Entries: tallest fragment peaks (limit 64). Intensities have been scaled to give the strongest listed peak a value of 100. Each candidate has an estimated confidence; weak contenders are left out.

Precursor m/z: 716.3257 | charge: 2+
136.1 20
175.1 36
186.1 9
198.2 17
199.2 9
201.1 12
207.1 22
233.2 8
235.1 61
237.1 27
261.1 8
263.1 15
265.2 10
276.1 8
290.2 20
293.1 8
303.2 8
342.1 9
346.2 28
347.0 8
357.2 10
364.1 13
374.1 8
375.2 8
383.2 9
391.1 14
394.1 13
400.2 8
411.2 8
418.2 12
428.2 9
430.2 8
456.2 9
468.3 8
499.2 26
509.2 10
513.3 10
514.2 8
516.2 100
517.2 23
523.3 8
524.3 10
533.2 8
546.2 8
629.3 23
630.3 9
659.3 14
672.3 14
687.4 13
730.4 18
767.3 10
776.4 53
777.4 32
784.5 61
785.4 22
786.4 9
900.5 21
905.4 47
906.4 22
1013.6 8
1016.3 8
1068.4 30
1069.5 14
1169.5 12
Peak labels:
ion	m/z
y1 +R	175.1
y2 +D	290.2
y4 +PE	516.2
y5 +I	629.3
y6 +F	776.4
y7 +E	905.4
y8 +Y	1068.4
y9 +T	1169.5
b2 +DF	263.1
b3 +T	364.1
b8	1013.6
b3-H2O	346.2
b4-H2O	509.2
a2	235.1
a4 or y4-NH3	499.2
immonium Y	136.1
y4 isotope	517.2
y5 isotope	630.3
y6 isotope	777.4
y7 isotope	906.4
y8 isotope	1069.5
Top candidate: DFTYEFIPEDR (very high)
Mods: none
Calculated monoisotopic mass: 1430.6354 Da
Precursor error: +1.0 ppm
Bonds covered: 9 of 10
Species: Trichodesmium erythraeum
Neutral mass: 1430.637 Da
Order not shown by the fragments: D1-F2

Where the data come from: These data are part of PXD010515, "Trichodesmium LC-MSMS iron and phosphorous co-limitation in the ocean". The biological source of the sample is Trichodesmium erythraeum IMS101. Conditions of this sample: strain: IMS101. Digested with trypsin. Acquisition instrument: Orbitrap Fusion. Low-resolution MS/MS; allow 0.5 m/z on fragment masses.